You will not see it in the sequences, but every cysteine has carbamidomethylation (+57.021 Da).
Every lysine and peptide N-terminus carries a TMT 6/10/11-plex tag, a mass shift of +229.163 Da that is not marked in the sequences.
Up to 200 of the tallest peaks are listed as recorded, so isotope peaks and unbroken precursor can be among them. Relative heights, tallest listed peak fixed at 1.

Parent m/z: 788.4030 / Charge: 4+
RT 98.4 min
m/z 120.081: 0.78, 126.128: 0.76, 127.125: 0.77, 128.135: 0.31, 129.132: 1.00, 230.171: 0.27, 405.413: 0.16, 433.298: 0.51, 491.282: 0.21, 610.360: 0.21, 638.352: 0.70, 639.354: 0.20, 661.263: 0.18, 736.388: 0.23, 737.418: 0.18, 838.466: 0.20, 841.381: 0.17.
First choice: GFGFVTFENPEDAKDAM[+15.9949]AAMNGK (confidence 40%); or GFGFVTFENPEDAKDAMAAM[+15.9949]NGK (confidence 20%)
These differ only in where the modification sits.
Peak assignments for the first candidate: 120.081 immonium F, 126.128 tag reporter, 127.125 tag reporter, 128.135 tag reporter, 129.132 tag reporter, 230.171 intact tag, 433.298 y2, 491.282 b3, 610.360 a4, 638.352 b4, 639.354 b4 M+1, 737.418 b5, 838.466 b6

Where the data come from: Sampled organism(s): Danio rerio. Sample conditions: material: testis; time: 21 days exposure. For digestion, trypsin was used. The measurements were made on Q Exactive.